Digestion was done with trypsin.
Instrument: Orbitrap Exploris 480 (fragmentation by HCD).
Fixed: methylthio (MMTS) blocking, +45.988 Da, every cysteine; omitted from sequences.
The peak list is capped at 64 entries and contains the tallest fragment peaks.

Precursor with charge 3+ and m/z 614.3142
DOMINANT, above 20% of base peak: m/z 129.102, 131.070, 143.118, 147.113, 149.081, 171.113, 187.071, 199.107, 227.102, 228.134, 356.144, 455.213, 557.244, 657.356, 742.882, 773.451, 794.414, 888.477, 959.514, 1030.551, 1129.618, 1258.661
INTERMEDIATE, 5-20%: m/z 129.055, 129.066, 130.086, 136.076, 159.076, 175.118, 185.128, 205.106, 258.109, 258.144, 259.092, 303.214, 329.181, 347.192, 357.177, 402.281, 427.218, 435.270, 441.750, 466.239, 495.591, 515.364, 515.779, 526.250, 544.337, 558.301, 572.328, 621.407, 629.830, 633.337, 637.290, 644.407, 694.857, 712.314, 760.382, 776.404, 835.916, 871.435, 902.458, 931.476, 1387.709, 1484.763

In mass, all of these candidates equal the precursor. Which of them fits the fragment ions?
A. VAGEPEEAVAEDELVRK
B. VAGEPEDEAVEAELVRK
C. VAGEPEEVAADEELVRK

Result: C, VAGEPEEVAADEELVRK. Matched b and y ions by option: 19 for A, 16 for B and 22 for C.

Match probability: 99%
What each peak is: 129.066 [int(AG)], 129.102 [y1-H2O], 130.086 [y1-NH3], 143.118 [a2], 147.113 [y1], 159.076 [int(GE-CO)], 171.113 [b2], 187.071 [int(GE)], 199.107 [int(EP-CO)], 227.102 [int(EP)], 228.134 [b3], 258.109 [int(AGE)], 259.092 [int(EE)], 303.214 [y2], 329.181 [a4], 356.144 [int(EPE)], 357.177 [b4], 402.281 [y3], 455.213 [int(PEEV)], 515.364 [y4], 515.779 [y9^2+], 526.250 [int(PEEVA)], 629.830 [y11^2+], 644.407 [y5], 712.314 [b7], 742.882 [y13^2+], 773.451 [y6], 835.916 [y15^2+], 871.435 [y16^2+], 888.477 [y7], 959.514 [y8], 1030.551 [y9], 1129.618 [y10], 1258.661 [y11], 1387.709 [y12], 1484.763 [y13]